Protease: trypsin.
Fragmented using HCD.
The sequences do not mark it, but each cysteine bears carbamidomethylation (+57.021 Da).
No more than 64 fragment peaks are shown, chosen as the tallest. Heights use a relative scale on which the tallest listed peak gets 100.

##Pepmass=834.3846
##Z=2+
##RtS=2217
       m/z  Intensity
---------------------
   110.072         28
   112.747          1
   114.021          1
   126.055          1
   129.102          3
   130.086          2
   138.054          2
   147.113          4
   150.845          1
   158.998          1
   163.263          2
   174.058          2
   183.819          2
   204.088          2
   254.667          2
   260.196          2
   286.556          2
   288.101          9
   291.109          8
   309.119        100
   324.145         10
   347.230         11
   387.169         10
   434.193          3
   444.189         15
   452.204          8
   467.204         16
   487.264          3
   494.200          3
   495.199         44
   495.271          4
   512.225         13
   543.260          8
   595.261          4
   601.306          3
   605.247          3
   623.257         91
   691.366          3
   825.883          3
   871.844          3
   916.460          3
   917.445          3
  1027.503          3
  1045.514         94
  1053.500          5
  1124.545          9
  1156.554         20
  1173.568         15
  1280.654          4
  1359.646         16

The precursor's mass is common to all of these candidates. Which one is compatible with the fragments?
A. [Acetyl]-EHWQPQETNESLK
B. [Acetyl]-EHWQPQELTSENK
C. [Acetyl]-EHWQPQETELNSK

The answer is A. The b and y ions that match come to 10 for A, 8 for B and 8 for C.

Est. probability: 0.99
Peak annotations:
  147.113 y1 +K
  260.196 y2 +L
  347.230 y3 +S
  691.366 y6 +TNE
  1045.514 y9 +PQE
  1173.568 y10 +Q
  1359.646 y11 +W
  309.119 b2 +[Acetyl]-EH
  495.199 b3 +W
  623.257 b4 +Q
  129.102 y1-H2O
  130.086 y1-NH3
  1027.503 y9-H2O
  1156.554 y10-NH3
  291.109 b2-H2O
  605.247 b4-H2O
  467.204 a3
  595.261 a4
  825.883 precursor-NH3++
  324.145 int. HW
  452.204 int. HWQ
  110.072 immonium H